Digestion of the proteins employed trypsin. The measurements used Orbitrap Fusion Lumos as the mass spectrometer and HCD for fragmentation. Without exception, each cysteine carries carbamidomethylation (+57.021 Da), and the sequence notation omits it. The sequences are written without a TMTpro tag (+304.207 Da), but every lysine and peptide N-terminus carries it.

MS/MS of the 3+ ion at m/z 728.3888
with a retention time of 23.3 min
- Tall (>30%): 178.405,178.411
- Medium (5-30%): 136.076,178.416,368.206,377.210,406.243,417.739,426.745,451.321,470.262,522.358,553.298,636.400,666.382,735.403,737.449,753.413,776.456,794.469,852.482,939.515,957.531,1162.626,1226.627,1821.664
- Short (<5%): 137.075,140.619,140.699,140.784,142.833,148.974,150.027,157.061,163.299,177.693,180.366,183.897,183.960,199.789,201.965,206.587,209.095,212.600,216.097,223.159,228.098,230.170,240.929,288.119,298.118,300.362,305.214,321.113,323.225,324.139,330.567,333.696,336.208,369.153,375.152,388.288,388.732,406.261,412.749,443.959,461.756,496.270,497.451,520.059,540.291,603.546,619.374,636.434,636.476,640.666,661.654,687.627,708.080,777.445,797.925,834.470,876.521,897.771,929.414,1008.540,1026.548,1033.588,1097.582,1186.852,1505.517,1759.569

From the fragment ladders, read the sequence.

With m/z 728.3888 and charge 3+, the precursor has a neutral mass of 2182.145 Da.

y-ion ladder, read starting at the C-terminus, from H2O plus a proton (19.018):
y1 451.321: +432.303 = K(+304.21)
y2 522.358: +71.037 = A
y3 636.400: +114.042 = N
y4 737.449: +101.049 = T
y5 794.469: +57.020 = G
y6 957.531: +163.062 = Y
MH+ exceeds the last y ion by 1225.62, corresponding to unidentified residues

Starting from a proton (1.007), the b series reads from the N-terminus:
b1 406.261: +405.254 = T with the terminal +304.21
b2 553.298: +147.037 = M(+15.99)
b3 666.382: +113.084 = L/I
b4 753.413: +87.031 = S
b5 852.482: +99.069 = V
b6 939.515: +87.033 = S
b7 1026.548: +87.033 = S
b8 1097.582: +71.034 = A
b9 1226.627: +129.045 = E

It matches TM[+15.9949]ISVSSAEYGTNAK, which is 2182.144 Da by calculation. The mass differences alone cannot distinguish L from I.

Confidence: 99%
Peak annotations: 522.358: y2; 794.469: y5; 451.321: y1; 636.400: y3; 852.482: b5; 1226.627: b9; 470.262: y6-H2O 2+; 553.298: b2; 735.403: b4-H2O; 939.515: b6; 753.413: b4; 666.382: b3; 136.076: Y immonium; 957.531: y6; 737.449: y4; 1162.626: b9-CH4SO; 776.456: y5-H2O; 388.732: y5-H2O 2+; 1008.540: b7-H2O; 1026.548: b7; 1097.582: b8; 375.152: int. SSAE; 834.470: b5-H2O; 619.374: y3-NH3; 305.214: tag ion; 777.445: y5-NH3; 406.261: b1; 1033.588: b8-CH4SO; 288.119: int. SAE